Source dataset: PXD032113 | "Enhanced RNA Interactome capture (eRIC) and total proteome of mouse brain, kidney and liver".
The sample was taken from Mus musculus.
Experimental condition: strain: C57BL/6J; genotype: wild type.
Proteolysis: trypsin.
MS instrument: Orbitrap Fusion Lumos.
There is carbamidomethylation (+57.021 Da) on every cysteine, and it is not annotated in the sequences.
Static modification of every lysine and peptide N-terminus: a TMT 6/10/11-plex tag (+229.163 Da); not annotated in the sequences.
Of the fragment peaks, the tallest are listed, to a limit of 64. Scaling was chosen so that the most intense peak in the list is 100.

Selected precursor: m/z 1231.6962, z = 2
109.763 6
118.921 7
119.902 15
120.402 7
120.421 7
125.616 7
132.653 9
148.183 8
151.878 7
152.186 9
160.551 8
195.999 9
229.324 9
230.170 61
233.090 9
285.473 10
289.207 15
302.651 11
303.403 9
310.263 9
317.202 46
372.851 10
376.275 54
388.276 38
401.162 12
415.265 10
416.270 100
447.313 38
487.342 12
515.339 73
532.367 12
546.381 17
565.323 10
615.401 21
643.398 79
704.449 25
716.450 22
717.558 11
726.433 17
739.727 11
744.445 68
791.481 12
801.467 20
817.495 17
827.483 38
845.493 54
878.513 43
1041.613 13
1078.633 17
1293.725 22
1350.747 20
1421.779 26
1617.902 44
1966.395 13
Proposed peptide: SVVQTTPVAGSQSLSSGTVAK
Confidence: 99%
Precursor error: -0.6 ppm
Intensity explained: 79%
Cleavages seen: 16 of 20
Species: Mus musculus
Residues the ladder does not order: P7-V8, S11-Q12, S13-L14, G17-T18
Matched peaks: 230.170: whole tag, 289.207: a1, 317.202: b1, 376.275: y1, 388.276: a2, 416.270: b2, 447.313: y2, 487.342: a3, 515.339: b3, 546.381: y3, 615.401: a4, 643.398: b4, 704.449: y5, 716.450: a5, 726.433: b5-H2O, 744.445: b5, 791.481: y6, 817.495: a6, 827.483: b6-H2O, 845.493: b6, 878.513: y7, 1041.613: b8, 1078.633: y9, 1293.725: y11, 1350.747: y12, 1421.779: y13, 1617.902: y15